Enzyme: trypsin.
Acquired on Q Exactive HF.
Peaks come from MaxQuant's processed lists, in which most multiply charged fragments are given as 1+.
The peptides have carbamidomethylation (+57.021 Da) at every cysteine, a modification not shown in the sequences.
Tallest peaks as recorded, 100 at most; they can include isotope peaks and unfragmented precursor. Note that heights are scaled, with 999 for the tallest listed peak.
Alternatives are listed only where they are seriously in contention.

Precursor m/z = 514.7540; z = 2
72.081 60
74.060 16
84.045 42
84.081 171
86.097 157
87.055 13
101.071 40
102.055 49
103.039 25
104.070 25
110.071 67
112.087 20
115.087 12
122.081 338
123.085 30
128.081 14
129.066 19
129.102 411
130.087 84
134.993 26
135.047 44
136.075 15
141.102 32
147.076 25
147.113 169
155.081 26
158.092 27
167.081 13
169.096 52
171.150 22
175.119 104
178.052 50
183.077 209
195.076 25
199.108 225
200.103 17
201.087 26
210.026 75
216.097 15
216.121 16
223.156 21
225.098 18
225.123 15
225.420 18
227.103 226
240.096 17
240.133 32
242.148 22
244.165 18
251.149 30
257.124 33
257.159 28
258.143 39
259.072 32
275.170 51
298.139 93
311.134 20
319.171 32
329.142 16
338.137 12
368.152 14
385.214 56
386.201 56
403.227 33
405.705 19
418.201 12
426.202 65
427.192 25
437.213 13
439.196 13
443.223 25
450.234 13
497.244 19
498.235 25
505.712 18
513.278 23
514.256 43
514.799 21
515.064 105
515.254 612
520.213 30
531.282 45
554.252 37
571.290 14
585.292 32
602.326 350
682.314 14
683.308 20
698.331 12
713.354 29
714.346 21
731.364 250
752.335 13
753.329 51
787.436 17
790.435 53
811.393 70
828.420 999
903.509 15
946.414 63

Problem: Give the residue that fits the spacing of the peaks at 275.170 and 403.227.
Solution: Spacing 128.057 -> glutamine (Q), residue mass 128.059.

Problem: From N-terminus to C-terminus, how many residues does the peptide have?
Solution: It contains 9 residues.

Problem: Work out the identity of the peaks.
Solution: y1+ +K at 147.113 | y2+ +Q at 275.170 | y3+ +Q at 403.227 | y4+ +Q at 531.282 | y5+ +A at 602.326 | y6+ +E at 731.364 | y7+ +P at 828.420 | y8++ +A at 450.234 | b2+ +(ac)-SA at 201.087 | b3+ +P at 298.139 | y1-H2O+ at 129.102 | y1-NH3+ at 130.087 | y2-H2O+ at 257.159 | y2-NH3+ at 258.143 | y3-NH3+ at 386.201 | y4-H2O+ at 513.278 | y5-NH3+ at 585.292 | y6-H2O+ at 713.354 | y6-NH3+ at 714.346 | y7-NH3+ at 811.393 | y7-H2O++ at 405.705 | b2-H2O+ at 183.077 | a1+ at 102.055 | int AP-CO at 141.102 | int AP at 169.096 | int PE-CO at 199.108 | int AQ at 200.103 | int PE at 227.103 | int QQ at 257.124 | int EAQ-H2O at 311.134 | int EAQ at 329.142 | int PEAQQ at 554.252 | int PEAQQQ at 682.314 | imm E-H2O at 84.045 | imm K-NH3 at 84.081 | imm Q at 101.071

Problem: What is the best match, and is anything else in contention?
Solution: (ac)-SAPEAQQQK
Chance of being right: 0.99